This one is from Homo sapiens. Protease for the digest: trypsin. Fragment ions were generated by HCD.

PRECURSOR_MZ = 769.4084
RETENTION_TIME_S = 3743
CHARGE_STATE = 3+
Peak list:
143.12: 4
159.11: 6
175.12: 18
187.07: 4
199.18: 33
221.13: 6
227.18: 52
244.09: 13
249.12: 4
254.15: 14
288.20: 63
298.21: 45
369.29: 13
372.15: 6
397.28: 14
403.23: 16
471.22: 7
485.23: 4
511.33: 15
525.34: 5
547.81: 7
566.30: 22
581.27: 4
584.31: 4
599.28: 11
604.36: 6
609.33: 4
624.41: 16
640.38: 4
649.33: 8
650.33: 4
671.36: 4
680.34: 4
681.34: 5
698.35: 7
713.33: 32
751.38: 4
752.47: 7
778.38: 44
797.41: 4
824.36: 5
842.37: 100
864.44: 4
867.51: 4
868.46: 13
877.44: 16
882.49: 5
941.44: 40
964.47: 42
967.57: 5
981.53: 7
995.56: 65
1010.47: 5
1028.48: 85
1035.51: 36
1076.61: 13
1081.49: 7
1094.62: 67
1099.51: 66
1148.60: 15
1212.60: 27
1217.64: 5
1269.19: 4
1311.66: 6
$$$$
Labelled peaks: 175.12 y1 | 288.20 y2 | 403.23 y3 | 566.30 y4 | 713.33 y5 | 842.37 y6 | 941.44 y7 | 471.22 y7^2 | 1028.48 y8 | 1099.51 y9 | 1212.60 y10 | 1311.66 y11 | 227.18 b2 | 298.21 b3 | 397.28 b4 | 511.33 b6 | 624.41 b7 | 752.47 b9 | 995.56 b12 | 1094.62 b13 | 649.33 y5-CH4SO | 778.38 y6-CH4SO | 824.36 y6-H2O | 877.44 y7-CH4SO | 964.47 y8-CH4SO | 1010.47 y8-H2O | 1035.51 y9-CH4SO | 1081.49 y9-H2O | 1148.60 y10-CH4SO | 1076.61 b13-H2O | 199.18 a2 | 369.29 a4 | 187.07 internal GE | 244.09 internal GGE
Interpretation: LLAVGGLGAGGEVLASVEM[Oxidation]YDLR, probability 99%
Modified residues: oxidation on M19 | Formula: C101H168N26O33S | Precursor error: +2.0 ppm | Explained intensity: 86% | Bonds covered: 17 of 22 | Neutral mass: 2305.203 Da